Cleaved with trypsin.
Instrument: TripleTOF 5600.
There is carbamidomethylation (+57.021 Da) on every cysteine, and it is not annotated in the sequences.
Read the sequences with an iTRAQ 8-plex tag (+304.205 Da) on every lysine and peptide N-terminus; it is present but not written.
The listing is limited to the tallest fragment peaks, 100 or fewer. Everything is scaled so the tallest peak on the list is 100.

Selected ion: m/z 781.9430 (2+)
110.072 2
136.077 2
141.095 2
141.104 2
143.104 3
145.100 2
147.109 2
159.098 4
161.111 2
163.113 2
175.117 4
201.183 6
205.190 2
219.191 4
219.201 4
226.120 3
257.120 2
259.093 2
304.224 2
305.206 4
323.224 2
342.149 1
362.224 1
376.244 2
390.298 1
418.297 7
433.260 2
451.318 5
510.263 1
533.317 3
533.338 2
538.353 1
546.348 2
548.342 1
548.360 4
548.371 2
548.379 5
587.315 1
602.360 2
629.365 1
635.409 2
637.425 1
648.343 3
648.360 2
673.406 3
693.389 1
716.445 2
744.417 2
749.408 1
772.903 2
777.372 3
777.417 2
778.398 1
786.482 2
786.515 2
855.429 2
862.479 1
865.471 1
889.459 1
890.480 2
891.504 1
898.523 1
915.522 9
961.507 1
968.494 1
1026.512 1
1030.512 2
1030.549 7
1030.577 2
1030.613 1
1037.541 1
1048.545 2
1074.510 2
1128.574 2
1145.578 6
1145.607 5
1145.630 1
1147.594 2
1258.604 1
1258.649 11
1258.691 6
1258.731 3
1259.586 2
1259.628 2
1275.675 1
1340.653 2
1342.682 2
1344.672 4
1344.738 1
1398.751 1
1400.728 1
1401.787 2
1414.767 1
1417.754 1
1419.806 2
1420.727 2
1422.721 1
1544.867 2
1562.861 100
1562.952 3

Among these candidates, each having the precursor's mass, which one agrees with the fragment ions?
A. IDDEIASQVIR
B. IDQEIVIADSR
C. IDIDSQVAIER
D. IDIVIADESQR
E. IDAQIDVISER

Option A.

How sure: near certain, 99%
What each peak is: 1562.861 = parent | 1258.649 = b9-NH3 | 915.522 = y8 | 418.297 = b1 | 1030.549 = y9 | 1145.578 = y10 | 175.117 = y1 | 673.406 = y6 | 648.343 = b3 | 533.317 = b2 | 602.360 = y5 | 890.480 = b5 | 1048.545 = b7 | 786.482 = y7 | 1275.675 = b9 | 862.479 = a5 | 390.298 = a1 | 961.507 = b6